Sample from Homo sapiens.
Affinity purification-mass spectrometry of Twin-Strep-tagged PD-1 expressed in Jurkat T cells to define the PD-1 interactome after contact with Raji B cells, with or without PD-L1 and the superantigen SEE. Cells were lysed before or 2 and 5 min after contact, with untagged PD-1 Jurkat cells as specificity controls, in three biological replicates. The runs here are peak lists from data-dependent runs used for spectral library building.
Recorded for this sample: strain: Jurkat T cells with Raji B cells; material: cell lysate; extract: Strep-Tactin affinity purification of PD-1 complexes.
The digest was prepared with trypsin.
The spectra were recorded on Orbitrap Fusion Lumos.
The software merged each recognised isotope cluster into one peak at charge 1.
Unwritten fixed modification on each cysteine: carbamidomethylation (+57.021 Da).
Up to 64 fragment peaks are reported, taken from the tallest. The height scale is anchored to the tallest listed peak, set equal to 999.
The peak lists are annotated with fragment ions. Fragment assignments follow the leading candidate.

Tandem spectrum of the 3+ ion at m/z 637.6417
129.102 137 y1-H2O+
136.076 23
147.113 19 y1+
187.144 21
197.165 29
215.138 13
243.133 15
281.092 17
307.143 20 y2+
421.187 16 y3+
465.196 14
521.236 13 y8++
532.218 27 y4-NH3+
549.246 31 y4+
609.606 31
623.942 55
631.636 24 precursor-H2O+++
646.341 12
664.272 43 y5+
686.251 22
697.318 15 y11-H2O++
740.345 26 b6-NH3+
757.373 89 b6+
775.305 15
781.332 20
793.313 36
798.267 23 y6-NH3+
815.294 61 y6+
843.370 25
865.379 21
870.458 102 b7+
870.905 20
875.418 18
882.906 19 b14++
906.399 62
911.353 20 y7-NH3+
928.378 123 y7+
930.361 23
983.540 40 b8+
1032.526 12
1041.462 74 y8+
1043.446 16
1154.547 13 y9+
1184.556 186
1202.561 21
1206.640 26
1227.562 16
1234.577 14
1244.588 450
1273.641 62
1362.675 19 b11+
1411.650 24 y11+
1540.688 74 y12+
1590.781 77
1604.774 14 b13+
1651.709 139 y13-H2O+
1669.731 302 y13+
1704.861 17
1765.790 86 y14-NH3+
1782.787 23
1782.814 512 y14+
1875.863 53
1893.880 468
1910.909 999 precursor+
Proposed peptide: KLEEEQIILEDQNCK plus a sodium ion in place of a proton (+21.982 Da), site not determined (0.90)
Protein's organism: Homo sapiens
Neutral mass: 1909.903 Da